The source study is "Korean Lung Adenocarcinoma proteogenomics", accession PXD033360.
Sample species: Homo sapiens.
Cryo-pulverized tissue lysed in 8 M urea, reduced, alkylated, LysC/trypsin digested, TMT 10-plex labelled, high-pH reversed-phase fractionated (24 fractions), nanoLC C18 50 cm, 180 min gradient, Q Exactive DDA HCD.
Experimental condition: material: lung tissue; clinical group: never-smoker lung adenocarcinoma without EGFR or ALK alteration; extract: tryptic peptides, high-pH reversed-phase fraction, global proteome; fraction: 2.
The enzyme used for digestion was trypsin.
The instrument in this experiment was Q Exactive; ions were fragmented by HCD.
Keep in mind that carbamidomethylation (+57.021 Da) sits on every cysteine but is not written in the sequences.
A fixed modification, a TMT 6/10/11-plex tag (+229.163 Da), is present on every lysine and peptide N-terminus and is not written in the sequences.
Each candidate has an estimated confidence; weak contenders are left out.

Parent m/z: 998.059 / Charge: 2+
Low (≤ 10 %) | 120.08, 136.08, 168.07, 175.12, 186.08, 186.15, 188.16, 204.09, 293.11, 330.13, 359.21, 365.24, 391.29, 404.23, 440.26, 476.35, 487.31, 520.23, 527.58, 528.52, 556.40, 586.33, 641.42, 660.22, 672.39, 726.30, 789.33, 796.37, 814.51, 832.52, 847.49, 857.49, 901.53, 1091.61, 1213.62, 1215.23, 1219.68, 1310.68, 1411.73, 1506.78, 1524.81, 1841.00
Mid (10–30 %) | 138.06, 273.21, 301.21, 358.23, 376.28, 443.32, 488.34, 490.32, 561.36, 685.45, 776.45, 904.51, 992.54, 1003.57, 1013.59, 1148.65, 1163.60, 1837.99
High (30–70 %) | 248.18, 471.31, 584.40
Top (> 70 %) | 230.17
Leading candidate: AGILTFCVGASQANK
Assignment confidence: 99%
Mods: only the fixed ones | Calculated mass: 1994.1025 Da | Matched intensity: 68% | Taxon: Homo sapiens
Marked peaks:
- tag ion, 230.17
- b3, 471.31
- b4, 584.40
- y1, 376.28
- a3, 443.32
- b2, 358.23
- y2, 490.32
- y7, 904.51
- y3, 561.36
- y5, 776.45
- b5, 685.45
- a1, 273.21
- y8, 1003.57
- b7, 992.54
- b1, 301.21
- y9, 1163.60
- b9, 1148.65
- y11, 1411.73
- b6, 832.52
- y12, 1524.81
- b6-H2O, 814.51
- y10, 1310.68
- y6, 847.49
- b10, 1219.68
- y4-NH3, 672.39
- immonium F, 120.08
- b8, 1091.61
- a4, 556.40